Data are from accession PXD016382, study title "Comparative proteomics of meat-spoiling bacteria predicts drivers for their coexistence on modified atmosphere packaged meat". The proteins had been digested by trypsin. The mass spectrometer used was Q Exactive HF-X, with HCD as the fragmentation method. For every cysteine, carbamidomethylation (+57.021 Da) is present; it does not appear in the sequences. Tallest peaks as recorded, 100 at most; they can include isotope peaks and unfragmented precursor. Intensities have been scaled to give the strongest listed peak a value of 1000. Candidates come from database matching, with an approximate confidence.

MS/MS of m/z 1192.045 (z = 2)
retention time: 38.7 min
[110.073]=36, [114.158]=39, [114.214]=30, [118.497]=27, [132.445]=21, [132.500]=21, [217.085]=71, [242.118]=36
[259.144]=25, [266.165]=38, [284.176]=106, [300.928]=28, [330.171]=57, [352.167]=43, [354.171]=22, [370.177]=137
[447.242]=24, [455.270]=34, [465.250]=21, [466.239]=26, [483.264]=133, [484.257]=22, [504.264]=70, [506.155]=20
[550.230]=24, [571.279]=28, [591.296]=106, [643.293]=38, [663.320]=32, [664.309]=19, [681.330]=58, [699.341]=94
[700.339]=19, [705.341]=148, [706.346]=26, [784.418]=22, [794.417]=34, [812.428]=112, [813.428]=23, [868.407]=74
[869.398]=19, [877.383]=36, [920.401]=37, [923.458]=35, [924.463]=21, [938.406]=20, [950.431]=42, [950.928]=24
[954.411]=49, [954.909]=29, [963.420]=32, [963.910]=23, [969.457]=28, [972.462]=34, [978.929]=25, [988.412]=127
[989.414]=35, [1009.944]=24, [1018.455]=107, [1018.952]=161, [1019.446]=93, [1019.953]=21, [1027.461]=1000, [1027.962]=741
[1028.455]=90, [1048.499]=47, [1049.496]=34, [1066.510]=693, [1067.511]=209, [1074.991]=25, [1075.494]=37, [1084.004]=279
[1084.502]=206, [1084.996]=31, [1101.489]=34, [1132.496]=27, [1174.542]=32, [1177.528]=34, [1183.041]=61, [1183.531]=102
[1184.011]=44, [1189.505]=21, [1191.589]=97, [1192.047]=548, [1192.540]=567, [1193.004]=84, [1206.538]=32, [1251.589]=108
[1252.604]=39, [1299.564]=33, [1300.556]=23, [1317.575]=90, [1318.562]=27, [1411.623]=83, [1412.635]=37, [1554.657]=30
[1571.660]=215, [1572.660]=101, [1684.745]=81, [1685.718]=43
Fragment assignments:
284.176 y2 +HK
447.242 y3 +Y
504.264 y4 +G
591.296 y5 +S
705.341 y6 +N
868.407 y7 +Y
969.457 y8 +T
1066.510 y9 +P
1251.589 y11 +GQ
1411.623 y12 +C
1571.660 y13 +C
1684.745 y14 +I
950.431 y16²⁺ +SQ
978.929 y17²⁺ +G
1027.461 y18²⁺ +P
1084.004 y19²⁺ +L
217.085 b2 +TD
330.171 b3 +L
571.279 b6 +PGS
699.341 b7 +Q
812.428 b8 +I
972.462 b9 +C
1132.496 b10 +C
1189.505 b11 +G
1317.575 b12 +Q
266.165 y2-H2O
1048.499 y9-H2O
1018.455 y18-H2O²⁺
1018.952 y18-NH3²⁺
1074.991 y19-H2O²⁺
1075.494 y19-NH3²⁺
466.239 b5-H2O
681.330 b7-H2O
794.417 b8-H2O
1299.564 b12-H2O
1183.041 precursor-H2O²⁺
1183.531 precursor-NH3²⁺
1192.047 precursor²⁺
242.118 int(PGS)
370.177 int(PGSQ)
483.264 int(PGSQI)
506.155 int(CCGQ)
643.293 int(PGSQIC)
110.073 imm(H)
700.339 b7 M+1
706.346 y6 M+1
813.428 b8 M+1
950.928 y16²⁺ M+1
1019.446 y18-NH3²⁺ M+1
1019.953 y18-NH3²⁺ M+2
1027.962 y18²⁺ M+1
1028.455 y18²⁺ M+2
1049.496 y9-H2O M+1
1067.511 y9 M+1
1084.502 y19²⁺ M+1
1084.996 y19²⁺ M+2
1192.540 precursor²⁺ M+1
1252.604 y11 M+1
1412.635 y12 M+1
1572.660 y13 M+1
Candidate: TDLPGSQICCGQPTYNSGYHK (very high)
Calculated mass: 2382.0369 Da | Explained intensity: 84% | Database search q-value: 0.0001